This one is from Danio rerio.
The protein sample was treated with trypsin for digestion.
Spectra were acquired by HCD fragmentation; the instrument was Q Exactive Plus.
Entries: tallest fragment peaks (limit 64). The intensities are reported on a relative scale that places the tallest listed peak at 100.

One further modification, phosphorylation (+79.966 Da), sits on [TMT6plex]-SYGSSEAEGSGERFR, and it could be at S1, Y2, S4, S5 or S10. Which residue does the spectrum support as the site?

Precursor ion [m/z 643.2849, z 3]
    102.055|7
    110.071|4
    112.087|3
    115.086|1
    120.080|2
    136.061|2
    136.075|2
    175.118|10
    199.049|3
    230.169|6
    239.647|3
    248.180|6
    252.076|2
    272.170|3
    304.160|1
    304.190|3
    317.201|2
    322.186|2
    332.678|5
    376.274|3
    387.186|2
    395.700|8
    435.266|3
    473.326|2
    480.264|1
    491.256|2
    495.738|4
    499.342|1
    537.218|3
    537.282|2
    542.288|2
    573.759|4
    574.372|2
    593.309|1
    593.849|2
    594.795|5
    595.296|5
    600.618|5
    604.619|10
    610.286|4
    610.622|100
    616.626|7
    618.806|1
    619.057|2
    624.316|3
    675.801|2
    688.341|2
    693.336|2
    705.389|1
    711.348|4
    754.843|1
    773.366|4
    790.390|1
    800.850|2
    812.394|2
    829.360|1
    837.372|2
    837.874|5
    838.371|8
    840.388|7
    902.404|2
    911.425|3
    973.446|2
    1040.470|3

S10 is the modified position, so the peptide reads [TMT6plex]-SYGSSEAEGS[Phospho]GERFR. It is S10, and not S5, that fits b5 at 711.348, b6 at 840.388 and b8 at 1040.470. The ion evidence from b5 at 711.348, b6 at 840.388 and b8 at 1040.470 matches a modified S10 and not a modification on S4. The site that agrees with b5 at 711.348, b6 at 840.388 and b8 at 1040.470 is S10 and not Y2.

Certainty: 0.99
Marked peaks: immonium E (102.055); immonium R-17 (112.087); immonium F (120.080); immonium Y (136.075); y1 (175.118); cleaved tag (230.169); y3^2+ (239.647); b1 (317.201); y2 (322.186); y5^2+ (332.678); y7-98^2+ (395.700); b2 (480.264); y9-98^2+ (495.738); b3 (537.282); precursor-98^3+ (610.622); b4 (624.316); y13-98^2+ (675.801); b5-18 (693.336); b5 (711.348); b13-98^2+ (754.843); y7-98 (790.390); a6 (812.394); b6 (840.388); b7 (911.425); b8 (1040.470)